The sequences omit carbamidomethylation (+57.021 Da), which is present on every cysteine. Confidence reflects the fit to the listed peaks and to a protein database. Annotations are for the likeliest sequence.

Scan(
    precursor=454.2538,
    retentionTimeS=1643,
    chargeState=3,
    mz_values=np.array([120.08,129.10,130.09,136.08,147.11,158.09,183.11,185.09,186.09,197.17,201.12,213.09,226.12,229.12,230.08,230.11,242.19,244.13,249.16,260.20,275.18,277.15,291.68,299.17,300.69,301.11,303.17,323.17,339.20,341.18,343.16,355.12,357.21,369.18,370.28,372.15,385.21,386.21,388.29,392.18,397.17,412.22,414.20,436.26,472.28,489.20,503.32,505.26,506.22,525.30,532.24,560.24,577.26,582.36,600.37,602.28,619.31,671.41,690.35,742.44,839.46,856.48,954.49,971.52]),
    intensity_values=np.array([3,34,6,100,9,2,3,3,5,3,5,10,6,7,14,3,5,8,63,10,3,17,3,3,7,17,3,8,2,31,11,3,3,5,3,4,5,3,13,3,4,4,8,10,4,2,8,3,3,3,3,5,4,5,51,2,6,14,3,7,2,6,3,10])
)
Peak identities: 147.11 y1 +K; 260.20 y2 +L; 388.29 y3 +K; 503.32 y4 +D; 600.37 y5 +P; 300.69 y5++; 671.41 y6 +A; 742.44 y7 +A; 856.48 y8 +N; 971.52 y9 +D; 277.15 b2 +LY; 505.26 b4 +ID; 619.31 b5 +N; 690.35 b6 +A; 129.10 y1-H2O; 130.09 y1-NH3; 242.19 y2-H2O; 370.28 y3-H2O; 582.36 y5-H2O; 291.68 y5-H2O++; 839.46 y8-NH3; 954.49 y9-NH3; 602.28 b5-NH3; 249.16 a2; 158.09 internal NA-CO; 185.09 internal PD-CO; 186.09 internal NA; 201.12 internal ID-CO; 213.09 internal PD; 229.12 internal ID; 230.08 internal DN; 244.13 internal DK; 301.11 internal DNA; 341.18 internal PDK; 343.16 internal IDN; 357.21 internal DKL; 372.15 internal DNAA; 392.18 internal YID; 412.22 internal APDK; 414.20 internal IDNA; 506.22 internal YIDN; 136.08 imm(Y)
Candidate peptides:
1) LYIDNAAPDKLK [high]
Mods: none; Share of listed intensity explained: 86%; Bonds covered: 10 of 11; Protein: Dynein axonemal heavy chain 8 (DNAH8, Q96JB1); Organism: Homo sapiens; Precursor neutral mass: 1359.740 Da; Residues whose order the peaks leave open: L1-Y2

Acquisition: The sample under study is from Homo sapiens. Sample conditions: material: ejaculated spermatozoa. The peptides result from digestion with trypsin. Fragmentation type: HCD.